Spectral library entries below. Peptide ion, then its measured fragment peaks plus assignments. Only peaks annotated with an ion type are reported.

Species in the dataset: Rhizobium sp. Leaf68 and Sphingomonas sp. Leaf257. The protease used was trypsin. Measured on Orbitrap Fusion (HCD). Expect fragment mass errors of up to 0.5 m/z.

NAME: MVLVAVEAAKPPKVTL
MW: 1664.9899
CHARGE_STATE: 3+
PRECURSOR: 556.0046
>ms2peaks
203.2 : 999 a2+
231.1 : 425 b2+
233.1 : 160 y2+
344.2 : 120 b3+
527.2 : 78 y10++
577.0 : 122 y11++
612.6 : 364 y12++
654.4 : 682 y6+
655.5 : 109 y6+ 13C
662.0 : 198 y13++
718.6 : 277 y14++
782.5 : 134 y7+
853.5 : 110 y8+
924.6 : 155 y9+
925.6 : 51 y9+ 13C
1053.6 : 193 y10+
1054.6 : 48 y10+ 13C
Chance of being right: 0.99

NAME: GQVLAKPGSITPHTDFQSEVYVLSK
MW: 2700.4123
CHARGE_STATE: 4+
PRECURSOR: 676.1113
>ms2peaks
129.2 : 999 y1-H2O+
136.2 : 100 Imm-Y
147.1 : 64 y1+
169.1 : 478 b2-NH3+
186.2 : 993 b2+
217.1 : 56 y2-NH3+
234.2 : 180 y2+
285.2 : 225 b3+
347.3 : 202 y3+
446.4 : 121 y4+
609.5 : 283 y5+
610.5 : 131 y5+ 13C
690.6 : 77 y6-H2O+
708.5 : 194 y6+
709.5 : 100 y6+ 13C
745.3 : 158 y20+++
777.1 : 57 y13++
806.8 : 181 y22+++
825.7 : 257 b16++ or y14++
837.5 : 67 y7+
839.7 : 291 y23+++
889.8 : 60 b17++
924.6 : 174 y8+
925.5 : 99 y8+ 13C
1035.7 : 82 b11-NH3+ or y9-NH3+
1053.4 : 762 y19++
Chance of being right: 0.99